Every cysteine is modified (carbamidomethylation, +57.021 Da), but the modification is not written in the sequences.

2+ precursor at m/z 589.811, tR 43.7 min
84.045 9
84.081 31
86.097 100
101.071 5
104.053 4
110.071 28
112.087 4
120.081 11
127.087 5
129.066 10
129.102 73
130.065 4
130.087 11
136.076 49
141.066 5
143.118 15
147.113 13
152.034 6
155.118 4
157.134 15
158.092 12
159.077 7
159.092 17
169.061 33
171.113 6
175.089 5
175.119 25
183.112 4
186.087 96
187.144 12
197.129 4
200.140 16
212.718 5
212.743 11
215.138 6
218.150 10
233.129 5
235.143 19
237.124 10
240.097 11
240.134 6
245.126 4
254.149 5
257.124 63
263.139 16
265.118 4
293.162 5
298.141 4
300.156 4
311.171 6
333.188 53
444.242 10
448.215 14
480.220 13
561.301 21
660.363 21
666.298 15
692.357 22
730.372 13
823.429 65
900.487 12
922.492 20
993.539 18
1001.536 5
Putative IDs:
  GQAVYVLDASR | 99%
Elemental formula: C51H83N15O17; Share of listed intensity explained: 61%; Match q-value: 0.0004; Measured neutral mass: 1177.607 Da; Stretches of unproven order: G1-Q2, A9-S10
Ion assignments: 84.045 is Imm-Q-NH3 | 86.097 is Imm-L/I | 101.071 is Imm-Q | 112.087 is Imm-R-NH3 | 136.076 is Imm-Y | 141.066 is AS-H2O internal | 143.118 is AV-CO internal | 158.092 is a2 | 159.077 is AS internal | 169.061 is b2-NH3 | 171.113 is AV internal | 175.119 is y1 | 186.087 is b2 | 235.143 is VY-CO internal | 240.097 is b3-NH3 | 245.126 is y2-NH3 | 257.124 is b3 | 263.139 is VY internal | 300.156 is LDA internal | 333.188 is y3 | 448.215 is y4 | 561.301 is y5 | 660.363 is y6 | 823.429 is y7 | 922.492 is y8 | 993.539 is y9

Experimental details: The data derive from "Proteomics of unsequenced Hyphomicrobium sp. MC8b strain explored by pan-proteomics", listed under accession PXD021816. Sampled organism(s): Hyphomicrobium sp. MC8b. Sample details: strain: MC8b; material: cells; medium: mineral minimal medium; time: exponential phase; genome: PRJEB40967. The digest was prepared with trypsin. MS used: Q Exactive HF.